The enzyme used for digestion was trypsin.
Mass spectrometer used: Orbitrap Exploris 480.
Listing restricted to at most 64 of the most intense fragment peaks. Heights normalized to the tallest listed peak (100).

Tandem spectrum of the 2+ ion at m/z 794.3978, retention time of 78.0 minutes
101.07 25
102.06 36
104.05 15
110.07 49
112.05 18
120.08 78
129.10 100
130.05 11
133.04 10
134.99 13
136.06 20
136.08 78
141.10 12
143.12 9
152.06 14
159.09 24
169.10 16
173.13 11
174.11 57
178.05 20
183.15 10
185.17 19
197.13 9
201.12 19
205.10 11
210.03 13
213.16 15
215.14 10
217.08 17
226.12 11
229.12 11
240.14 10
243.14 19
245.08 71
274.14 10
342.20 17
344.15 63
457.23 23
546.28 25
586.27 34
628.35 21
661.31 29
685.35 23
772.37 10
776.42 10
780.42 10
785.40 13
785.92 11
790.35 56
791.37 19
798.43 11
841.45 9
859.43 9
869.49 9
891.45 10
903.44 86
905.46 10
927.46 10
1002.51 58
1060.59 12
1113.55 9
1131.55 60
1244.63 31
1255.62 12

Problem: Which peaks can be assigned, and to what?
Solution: 101.07 -> imm. Q | 102.06 -> imm. E | 159.09 -> imm. W | 185.17 -> int. VL-CO | 201.12 -> int. EV-CO | 205.10 -> y1 | 213.16 -> int. VL | 215.14 -> int. LE-CO | 217.08 -> a2 | 229.12 -> int. EV | 243.14 -> int. LE | 245.08 -> b2 | 342.20 -> int. EVL | 344.15 -> b3 | 457.23 -> b4 | 546.28 -> y4 | 586.27 -> b5 | 661.31 -> y5 | 685.35 -> b6 | 780.42 -> b7-H2O | 790.35 -> y6 | 798.43 -> b7 | 903.44 -> y7 | 1002.51 -> y8 | 1113.55 -> y9-H2O | 1131.55 -> y9 | 1244.63 -> y10 | 1255.62 -> b11

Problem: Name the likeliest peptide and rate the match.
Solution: {"DEVLEVLEDGRQW": "99%"}

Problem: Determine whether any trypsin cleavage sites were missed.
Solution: missed=1; after R11.

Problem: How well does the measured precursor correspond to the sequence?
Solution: Calc. m/z 794.3861, error +14.7 ppm.

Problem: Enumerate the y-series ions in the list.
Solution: y1, y4, y5, y6, y7, y8, y9 and y10.

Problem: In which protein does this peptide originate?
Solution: Epidermal growth factor receptor kinase substrate 8-like protein 2 (EPS8L2, Q9H6S3), residues 516 to 528.